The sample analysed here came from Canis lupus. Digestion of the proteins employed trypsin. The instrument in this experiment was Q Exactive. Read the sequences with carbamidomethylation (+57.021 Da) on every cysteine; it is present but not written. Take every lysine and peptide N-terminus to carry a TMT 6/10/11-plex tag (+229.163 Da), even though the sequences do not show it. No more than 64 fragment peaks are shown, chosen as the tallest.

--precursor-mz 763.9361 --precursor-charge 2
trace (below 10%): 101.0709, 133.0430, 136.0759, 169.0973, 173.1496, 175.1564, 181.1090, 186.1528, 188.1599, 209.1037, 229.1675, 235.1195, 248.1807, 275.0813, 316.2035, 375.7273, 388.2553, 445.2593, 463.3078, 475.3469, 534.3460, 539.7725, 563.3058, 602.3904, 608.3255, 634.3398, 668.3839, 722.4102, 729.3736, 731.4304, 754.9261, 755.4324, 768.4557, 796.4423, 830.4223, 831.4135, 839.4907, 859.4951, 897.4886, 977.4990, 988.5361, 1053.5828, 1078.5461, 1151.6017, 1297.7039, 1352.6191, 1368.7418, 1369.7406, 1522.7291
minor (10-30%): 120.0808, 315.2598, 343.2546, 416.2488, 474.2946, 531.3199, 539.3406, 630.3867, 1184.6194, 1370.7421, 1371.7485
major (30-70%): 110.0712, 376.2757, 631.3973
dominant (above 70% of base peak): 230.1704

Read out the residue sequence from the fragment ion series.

Precursor m/z 763.9361 at 2+ works out to 1525.858 Da neutral mass.

Stepping through the y ions from the C-terminus, beginning from water plus a proton (19.018):
y1 376.2757: +357.2579 = K(+229.16)
y2 539.3406: +163.0649 = Y
y3 668.3839: +129.0433 = E
y4 796.4423: +128.0584 = Q
y5 897.4886: +101.0463 = T
y(n) 1053.5828: +156.0942 = a mass that would fit R, or G + V
y(n) 1184.6194: +131.0366 = M
Difference between MH+ and the last y ion: 342.25 = L/I with the terminal +229.16

Beginning at a proton (1.007), read the b ions from the N-terminus:
b1 343.2546: +342.2473 = L/I with the terminal +229.16
b2 474.2946: +131.0400 = M
b3 531.3199: +57.0253 = G
b4 630.3867: +99.0668 = V
b5 731.4304: +101.0437 = T
b6 859.4951: +128.0647 = Q
b7 988.5361: +129.0410 = E
b8 1151.6017: +163.0656 = Y
Gap between the last b ion and the whole peptide (MH+, less water): 357.25 = K(+229.16)

This spectrum was matched to LMGVTQEYK, which has a computed mass of 1525.858 Da. Caveat: nothing in these steps tells L from I.

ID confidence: 0.99
Ions assigned:
imm(Q) 101.0709
imm(Y) 136.0759
whole tag 230.1704
a1 315.2598
b1 343.2546
y1 376.2757
b2 474.2946
b3 531.3199
y2 539.3406
a4 602.3904
b4 630.3867
y3 668.3839
b5 731.4304
precursor-H2O(2+) 754.9261
precursor-NH3(2+) 755.4324
y4 796.4423
b6 859.4951
y5 897.4886
b7 988.5361
y7 1053.5828
b8 1151.6017
y8 1184.6194
Probable second peptide in the scan: WPSETFTCNVAHPASK, 3+, precursor 764.06. Ions: y2 463.3078, y3 534.3460, y4 631.3973, b4 729.3736, y5 768.4557, b5 830.4223, y6 839.4907, b6 977.4990, b7 1078.5461, b9 1352.6191, b11 1522.7291